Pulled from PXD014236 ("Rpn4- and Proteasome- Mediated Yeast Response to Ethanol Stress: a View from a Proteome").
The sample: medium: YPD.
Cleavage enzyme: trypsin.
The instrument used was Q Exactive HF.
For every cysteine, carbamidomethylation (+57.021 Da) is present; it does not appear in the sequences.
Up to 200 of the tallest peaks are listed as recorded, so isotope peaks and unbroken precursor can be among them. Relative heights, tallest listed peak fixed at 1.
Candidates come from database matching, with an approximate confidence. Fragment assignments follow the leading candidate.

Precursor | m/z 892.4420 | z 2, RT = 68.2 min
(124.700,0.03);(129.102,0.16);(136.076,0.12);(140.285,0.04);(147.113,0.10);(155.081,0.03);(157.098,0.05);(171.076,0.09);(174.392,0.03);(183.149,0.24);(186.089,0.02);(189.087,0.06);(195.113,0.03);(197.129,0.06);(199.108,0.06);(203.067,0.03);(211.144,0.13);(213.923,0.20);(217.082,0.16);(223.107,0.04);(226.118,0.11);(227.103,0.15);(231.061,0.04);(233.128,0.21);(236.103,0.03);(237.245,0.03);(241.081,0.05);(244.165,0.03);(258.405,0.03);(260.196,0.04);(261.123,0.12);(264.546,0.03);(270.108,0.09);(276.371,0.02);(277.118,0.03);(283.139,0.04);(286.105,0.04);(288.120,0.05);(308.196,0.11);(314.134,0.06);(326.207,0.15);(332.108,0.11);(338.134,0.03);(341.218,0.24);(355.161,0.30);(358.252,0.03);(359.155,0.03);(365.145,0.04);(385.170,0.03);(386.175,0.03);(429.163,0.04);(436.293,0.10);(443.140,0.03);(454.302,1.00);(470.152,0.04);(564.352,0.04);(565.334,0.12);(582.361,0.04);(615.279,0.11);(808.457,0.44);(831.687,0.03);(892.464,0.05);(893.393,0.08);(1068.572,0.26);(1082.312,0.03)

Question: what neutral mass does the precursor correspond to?
Multiplying (m/z − 1.00728) by 2 gives a neutral mass of 1782.869 Da.

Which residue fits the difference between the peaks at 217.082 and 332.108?
Difference 115.026, in line with aspartate (D) (residue mass 115.027).

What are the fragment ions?
y1+ at 147.11; y2+ at 260.20; y4+ at 454.30; y5+ at 582.36; y7+ at 808.46; y9+ at 1068.57; b2+ at 217.08; b3+ at 332.11; y1-H2O+ at 129.10; y4-H2O+ at 436.29; y5-NH3+ at 565.33; a2+ at 189.09; int(PIP) at 308.20; int(PEQ) at 355.16; int(PYPEQ) at 615.28; immonium Y at 136.08

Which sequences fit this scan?
#1 TDDSSPIPYPEQPPIK [0.99]

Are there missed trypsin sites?
Zero.

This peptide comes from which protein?
Anthranilate synthase component 1 (TRP2, P00899), residues 204 to 219.

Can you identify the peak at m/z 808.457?
The peak at m/z 808.457 is y7+: the last 7 residues (PEQPPIK), charge 1+.